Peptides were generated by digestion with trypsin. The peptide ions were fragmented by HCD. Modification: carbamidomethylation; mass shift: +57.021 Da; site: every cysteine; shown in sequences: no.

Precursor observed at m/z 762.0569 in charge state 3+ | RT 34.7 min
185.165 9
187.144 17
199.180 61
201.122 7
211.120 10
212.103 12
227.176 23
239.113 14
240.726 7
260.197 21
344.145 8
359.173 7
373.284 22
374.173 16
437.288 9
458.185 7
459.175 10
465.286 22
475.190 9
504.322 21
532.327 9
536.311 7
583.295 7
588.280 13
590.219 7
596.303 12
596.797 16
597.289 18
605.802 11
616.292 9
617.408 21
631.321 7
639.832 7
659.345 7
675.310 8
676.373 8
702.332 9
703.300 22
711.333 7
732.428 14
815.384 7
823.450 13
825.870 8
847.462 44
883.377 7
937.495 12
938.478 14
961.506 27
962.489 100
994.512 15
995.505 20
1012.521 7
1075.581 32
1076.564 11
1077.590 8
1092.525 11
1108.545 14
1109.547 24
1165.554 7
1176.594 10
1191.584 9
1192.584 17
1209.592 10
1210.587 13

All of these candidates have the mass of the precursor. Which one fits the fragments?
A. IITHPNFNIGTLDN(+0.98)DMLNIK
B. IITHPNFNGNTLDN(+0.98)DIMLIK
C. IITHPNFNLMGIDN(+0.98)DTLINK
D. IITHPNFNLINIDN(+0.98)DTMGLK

Candidate B: IITHPNFNGNTLDN(+0.98)DIMLIK.

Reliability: highly likely
Assigned peaks: 187.144 is y3++, 199.180 is a2, 211.120 is int. TH-CO, 212.103 is int. PN, 227.176 is b2, 239.113 is int. TH, 260.197 is y2, 344.145 is int. LDN(+0.98), 359.173 is int. PNF, 373.284 is y3, 437.288 is a4, 459.175 is int. LDN(+0.98)D, 465.286 is b4, 475.190 is int. N(+0.98)DIM, 504.322 is y4, 596.303 is b11-H2O++, 596.797 is b11-NH3++, 617.408 is y5, 659.345 is b6-NH3, 676.373 is b6, 732.428 is y6, 823.450 is b7, 825.870 is b15-NH3++, 847.462 is y7, 937.495 is b8, 962.489 is y8, 994.512 is b9, 1075.581 is y9, 1108.545 is b10, 1191.584 is b11-H2O, 1192.584 is b11-NH3, 1209.592 is b11, 1210.587 is b11 iso1